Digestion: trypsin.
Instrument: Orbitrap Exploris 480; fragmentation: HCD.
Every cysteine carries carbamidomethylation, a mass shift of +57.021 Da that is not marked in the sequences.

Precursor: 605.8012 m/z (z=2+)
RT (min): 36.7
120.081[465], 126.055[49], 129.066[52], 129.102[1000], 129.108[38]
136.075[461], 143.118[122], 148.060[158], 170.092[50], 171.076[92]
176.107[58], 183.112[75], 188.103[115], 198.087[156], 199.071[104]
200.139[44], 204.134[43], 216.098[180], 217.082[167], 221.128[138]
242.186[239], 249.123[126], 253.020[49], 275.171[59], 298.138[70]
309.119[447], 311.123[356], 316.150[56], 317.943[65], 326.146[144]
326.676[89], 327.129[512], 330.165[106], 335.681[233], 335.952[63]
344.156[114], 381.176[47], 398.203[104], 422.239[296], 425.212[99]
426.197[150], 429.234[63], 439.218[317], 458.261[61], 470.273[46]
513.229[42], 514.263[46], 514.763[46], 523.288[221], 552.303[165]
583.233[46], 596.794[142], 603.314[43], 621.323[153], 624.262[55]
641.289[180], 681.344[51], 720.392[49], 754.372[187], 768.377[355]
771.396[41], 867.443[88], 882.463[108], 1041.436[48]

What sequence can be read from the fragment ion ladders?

The neutral mass of the precursor (m/z 605.8012, 2+) is 1209.588 Da.

The y series goes from the C-terminus, and its starting value is water plus a proton (19.018):
y1 148.060: +129.042 = E
y2 311.123: +163.063 = Y
y3 439.218: +128.095 = K
y4 552.303: +113.085 = L/I
y5 681.344: +129.041 = E
y6 768.377: +87.033 = S
y7 867.443: +99.066 = V
From the final y ion to the full peptide (MH+): 343.15 = residues left unassigned

The b ladder begins at 1.007 (a proton) and is read from the N-terminus:
b2 216.098: +215.091 = a gap consistent with N + T, or Q + S
b3 344.156: +128.058 = Q

Together the steps give <gap 215.091>QVSELKYE, with each open stretch written as its mass. L is written for L/I.

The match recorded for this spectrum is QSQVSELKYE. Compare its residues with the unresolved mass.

- QS: calculated 215.091, observed 215.091
Calculated mass 1209.588 Da; observed 1209.588 Da.

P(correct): 99%
Ions assigned: 327.129 -> b3-NH3; 136.075 -> immonium Y; 311.123 -> y2; 768.377 -> y6; 439.218 -> y3; 242.186 -> internal LK; 754.372 -> b7-H2O; 641.289 -> b6-H2O; 216.098 -> b2; 217.082 -> internal SE; 552.303 -> y4; 148.060 -> y1; 198.087 -> b2-H2O; 426.197 -> b4-NH3; 326.146 -> b3-H2O; 596.794 -> prec-H2O++; 188.103 -> a2; 344.156 -> b3; 882.463 -> b8-H2O; 330.165 -> internal SEL; 199.071 -> b2-NH3; 425.212 -> b4-H2O; 867.443 -> y7; 298.138 -> internal VSE-H2O; 429.234 -> internal VSEL; 458.261 -> internal SELK; 316.150 -> internal VSE; 681.344 -> y5; 513.229 -> b5-NH3